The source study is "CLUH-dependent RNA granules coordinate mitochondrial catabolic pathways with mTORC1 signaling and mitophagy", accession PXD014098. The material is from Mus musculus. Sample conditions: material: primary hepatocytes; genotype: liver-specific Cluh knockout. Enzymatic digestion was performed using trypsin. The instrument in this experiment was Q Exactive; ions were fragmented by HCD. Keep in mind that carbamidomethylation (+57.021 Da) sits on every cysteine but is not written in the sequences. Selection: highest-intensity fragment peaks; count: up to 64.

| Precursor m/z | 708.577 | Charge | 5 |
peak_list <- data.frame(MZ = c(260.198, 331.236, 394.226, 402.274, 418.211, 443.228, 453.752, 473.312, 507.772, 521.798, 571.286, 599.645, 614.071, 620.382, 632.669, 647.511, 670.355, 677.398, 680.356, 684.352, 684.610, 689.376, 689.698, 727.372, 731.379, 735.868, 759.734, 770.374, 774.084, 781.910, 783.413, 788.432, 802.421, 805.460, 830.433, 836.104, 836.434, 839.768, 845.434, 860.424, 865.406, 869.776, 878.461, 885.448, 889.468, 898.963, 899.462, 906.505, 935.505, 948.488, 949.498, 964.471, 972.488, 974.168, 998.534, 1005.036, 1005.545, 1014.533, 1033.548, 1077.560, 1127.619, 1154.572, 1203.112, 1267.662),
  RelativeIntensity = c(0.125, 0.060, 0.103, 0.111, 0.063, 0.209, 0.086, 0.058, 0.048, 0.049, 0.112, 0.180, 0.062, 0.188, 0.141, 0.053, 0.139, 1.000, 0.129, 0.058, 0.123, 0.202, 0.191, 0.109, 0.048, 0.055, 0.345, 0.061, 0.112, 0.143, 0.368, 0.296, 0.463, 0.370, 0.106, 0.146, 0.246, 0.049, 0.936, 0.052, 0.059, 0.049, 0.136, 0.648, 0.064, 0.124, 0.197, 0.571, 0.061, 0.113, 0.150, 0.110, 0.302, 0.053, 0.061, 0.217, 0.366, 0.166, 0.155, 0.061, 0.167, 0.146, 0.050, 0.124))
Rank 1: IICNLKDDERVVGFHVLGPNAGEVTQGFAAALK [0.99]
Modifications: only the fixed ones
Explained intensity: 67%
Protein match: Thioredoxin reductase 1, cytoplasmic (Txnrd1, Q9JMH6)
Protein positions: 539-571
Protein's organism: Mus musculus
Observed mass: 3537.849 Da
Order not fixed by the main ion series: I1-D8, E9-F14, P19-N20, L32-K33
Ion assignments: 260.198 -> y2; 331.236 -> y3; 402.274 -> y4; 453.752 -> y9++; 473.312 -> y5; 599.645 -> b15+++; 620.382 -> y6; 632.669 -> b16+++; 670.355 -> b17+++; 677.398 -> y7; 680.356 -> y14-NH3++; 689.376 -> b18+++; 759.734 -> b20+++; 783.413 -> b21+++; 788.432 -> y8-NH3; 802.421 -> b22+++; 805.460 -> y8; 830.433 -> b14++; 845.434 -> b23+++; 878.461 -> b24+++; 889.468 -> y9-NH3; 898.963 -> b15++; 899.462 -> b15++ isotope; 906.505 -> y9; 948.488 -> b16++; 972.488 -> b8; 1005.036 -> b17++; 1005.545 -> y20-NH3++; 1033.548 -> b18++; 1203.112 -> b22++; 1267.662 -> b23++